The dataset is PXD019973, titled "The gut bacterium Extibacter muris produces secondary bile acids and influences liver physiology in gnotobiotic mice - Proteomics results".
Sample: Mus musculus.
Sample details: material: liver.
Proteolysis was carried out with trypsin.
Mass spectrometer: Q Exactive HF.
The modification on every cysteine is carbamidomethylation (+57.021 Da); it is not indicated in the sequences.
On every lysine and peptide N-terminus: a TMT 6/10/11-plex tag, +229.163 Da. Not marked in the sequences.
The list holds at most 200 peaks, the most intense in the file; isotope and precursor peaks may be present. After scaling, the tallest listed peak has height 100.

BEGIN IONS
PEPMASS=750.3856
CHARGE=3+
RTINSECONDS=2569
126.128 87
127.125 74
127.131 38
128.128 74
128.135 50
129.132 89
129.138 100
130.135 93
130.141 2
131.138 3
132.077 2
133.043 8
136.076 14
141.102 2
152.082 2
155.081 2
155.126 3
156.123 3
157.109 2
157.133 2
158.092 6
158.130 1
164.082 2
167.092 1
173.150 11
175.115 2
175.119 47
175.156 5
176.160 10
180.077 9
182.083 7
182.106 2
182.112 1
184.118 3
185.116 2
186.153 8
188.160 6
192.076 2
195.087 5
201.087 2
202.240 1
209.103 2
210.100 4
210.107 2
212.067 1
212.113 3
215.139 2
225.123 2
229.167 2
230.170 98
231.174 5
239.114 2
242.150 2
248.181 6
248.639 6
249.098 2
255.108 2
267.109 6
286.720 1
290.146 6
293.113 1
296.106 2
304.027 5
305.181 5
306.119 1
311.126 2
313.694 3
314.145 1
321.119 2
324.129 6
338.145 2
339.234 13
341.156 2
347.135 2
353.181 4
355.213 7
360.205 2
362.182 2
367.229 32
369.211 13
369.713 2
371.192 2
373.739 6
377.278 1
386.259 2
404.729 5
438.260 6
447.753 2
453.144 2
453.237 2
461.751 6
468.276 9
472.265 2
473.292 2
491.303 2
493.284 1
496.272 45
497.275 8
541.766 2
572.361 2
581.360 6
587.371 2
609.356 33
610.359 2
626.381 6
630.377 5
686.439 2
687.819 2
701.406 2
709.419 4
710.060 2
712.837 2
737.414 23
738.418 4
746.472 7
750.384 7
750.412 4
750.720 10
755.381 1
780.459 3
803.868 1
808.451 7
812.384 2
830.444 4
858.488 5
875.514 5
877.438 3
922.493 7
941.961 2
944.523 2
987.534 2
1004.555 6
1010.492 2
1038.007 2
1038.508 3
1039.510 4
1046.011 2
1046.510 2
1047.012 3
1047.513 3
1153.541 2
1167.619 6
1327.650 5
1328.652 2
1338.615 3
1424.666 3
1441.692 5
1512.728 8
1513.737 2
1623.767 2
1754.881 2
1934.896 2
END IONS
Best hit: HELQANCYEEVKDR, secure
Mods: only the fixed ones | Formula: C90[13C]8H155N25[15N]2O31S | Calculated monoisotopic mass: 2248.1312 Da | Mass error: +1.7 ppm | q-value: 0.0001 | From protein: Cofilin-1 (Cfl1, P18760) | Residues: 133-146 | Measured neutral mass: 2248.135 Da
Peak annotations: 175.12 -> y1, 290.15 -> y2, 746.47 -> y4, 373.74 -> y4^2, 875.51 -> y5, 438.26 -> y5^2, 1004.56 -> y6, 1167.62 -> y7, 1327.65 -> y8, 1441.69 -> y9, 1512.73 -> y10, 877.44 -> y12^2, 941.96 -> y13^2, 367.23 -> b1, 184.12 -> b1^2, 496.27 -> b2, 248.64 -> b2^2, 609.36 -> b3, 305.18 -> b3^2, 737.41 -> b4, 369.21 -> b4^2, 808.45 -> b5, 404.73 -> b5^2, 922.49 -> b6, 461.75 -> b6^2, 541.77 -> b7^2, 687.82 -> b9^2, 1038.01 -> b13^2, 157.11 -> y1-H2O, 158.09 -> y1-NH3, 630.38 -> y3-NH3, 858.49 -> y5-NH3, 987.53 -> y6-NH3, 1424.67 -> y9-NH3, 712.84 -> y9-NH3^2, 1623.77 -> y11-NH3, 812.38 -> y11-NH3^2, 360.21 -> b4-H2O^2, 453.24 -> b6-NH3^2, 339.23 -> a1, 468.28 -> a2, 581.36 -> a3, 709.42 -> a4, 780.46 -> a5, 750.38 -> parent^3, 242.15 -> int LQ, 293.11 -> int YE, 314.15 -> int QAN, 353.18 -> int ELQ-H2O, 371.19 -> int ELQ, 453.14 -> int CYE, 473.29 -> int KD, 572.36 -> int VKD, 701.41 -> int EVKD, 133.04 -> imm C(cam), 136.08 -> imm Y, 230.17 -> cleaved tag, 126.13 -> reporter, 127.13 -> reporter, 127.13 -> reporter, 128.13 -> reporter, 128.14 -> reporter, 129.13 -> reporter, 129.14 -> reporter, 130.14 -> reporter, 130.14 -> reporter, 131.14 -> reporter, 231.17 -> cleaved tag iso1, 369.71 -> b4^2 iso1, 497.28 -> b2 iso1, 610.36 -> b3 iso1, 738.42 -> b4 iso1, 750.72 -> parent^3 iso1, 1038.51 -> b13^2 iso1, 1328.65 -> y8 iso1, 1513.74 -> y10 iso1